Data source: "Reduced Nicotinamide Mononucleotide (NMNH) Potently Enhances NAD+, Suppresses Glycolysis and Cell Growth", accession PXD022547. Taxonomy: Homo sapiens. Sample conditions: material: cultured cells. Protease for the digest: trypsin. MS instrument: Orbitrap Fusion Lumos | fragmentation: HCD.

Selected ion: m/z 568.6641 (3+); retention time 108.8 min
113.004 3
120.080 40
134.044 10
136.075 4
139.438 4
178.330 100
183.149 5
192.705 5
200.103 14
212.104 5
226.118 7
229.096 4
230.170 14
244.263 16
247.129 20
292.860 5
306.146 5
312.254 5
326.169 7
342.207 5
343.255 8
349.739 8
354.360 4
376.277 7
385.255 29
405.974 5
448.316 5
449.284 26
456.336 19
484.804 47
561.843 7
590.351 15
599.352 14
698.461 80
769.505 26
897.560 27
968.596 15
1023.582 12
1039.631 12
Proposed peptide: [TMT6plex]-LLLEAQAATGFLLD
Match confidence: 50%
Not ruled out: [TMT6plex]-ILLEAQAATGFIID, probability 50%
Observed mass: 1702.970 Da
Identified fragments (best match):
mz,ion
134.044,y1
247.129,y2
343.255,b1
456.336,b2
698.461,b4
769.505,b5
897.560,b6
968.596,b7
1039.631,b8
342.207,y3-H2O
200.103,internal-AQ
306.146,internal-TGF
120.080,F immonium
230.170,tag ion